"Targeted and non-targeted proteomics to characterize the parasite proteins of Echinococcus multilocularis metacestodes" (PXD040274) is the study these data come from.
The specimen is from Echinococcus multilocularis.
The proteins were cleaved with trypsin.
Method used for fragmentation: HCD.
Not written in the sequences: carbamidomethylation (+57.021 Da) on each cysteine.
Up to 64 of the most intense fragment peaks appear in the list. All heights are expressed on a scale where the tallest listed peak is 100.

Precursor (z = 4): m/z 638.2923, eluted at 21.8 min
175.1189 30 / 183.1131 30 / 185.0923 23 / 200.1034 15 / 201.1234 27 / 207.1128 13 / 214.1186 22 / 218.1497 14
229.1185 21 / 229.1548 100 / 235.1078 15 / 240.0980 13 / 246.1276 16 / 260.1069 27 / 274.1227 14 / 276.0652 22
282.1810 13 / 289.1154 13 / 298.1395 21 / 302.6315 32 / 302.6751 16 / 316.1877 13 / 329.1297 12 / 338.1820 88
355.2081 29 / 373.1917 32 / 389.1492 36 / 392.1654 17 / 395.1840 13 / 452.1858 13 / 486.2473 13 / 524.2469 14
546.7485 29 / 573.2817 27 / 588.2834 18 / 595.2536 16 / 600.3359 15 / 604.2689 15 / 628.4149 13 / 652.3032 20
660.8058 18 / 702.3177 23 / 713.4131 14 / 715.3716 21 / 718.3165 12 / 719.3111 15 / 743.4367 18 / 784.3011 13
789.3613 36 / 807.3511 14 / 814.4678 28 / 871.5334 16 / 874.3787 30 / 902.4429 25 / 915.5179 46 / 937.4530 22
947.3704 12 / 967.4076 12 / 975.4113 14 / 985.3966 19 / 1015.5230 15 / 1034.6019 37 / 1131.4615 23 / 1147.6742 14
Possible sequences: {"LDCLVHEATGHSVEQGDESMHAK": "confident"}
Mods: only the fixed ones
Formula: C104H164N32O39S2
Theoretical neutral mass: 2549.1275 Da
Cleavages seen: 11 of 22
From protein: Zinc phosphodiesterase elac protein 1 (EmuJ_000149350, A0A087VZW8)
Protein's organism: Echinococcus multilocularis
Fragment matches: a2 = 201.1234 | y2 = 218.1497 | b2 = 229.1185 | y3-17 = 338.1820 | y3 = 355.2081 | int. CLV = 373.1917 | b3 = 389.1492 | y4 = 486.2473 | y5 = 573.2817 | b12(2+) = 660.8058 | y6 = 702.3177 | y13-17(2+) = 719.3111 | y8 = 874.3787 | y18(2+) = 975.4113 | y9-17 = 985.3966 | y10 = 1131.4615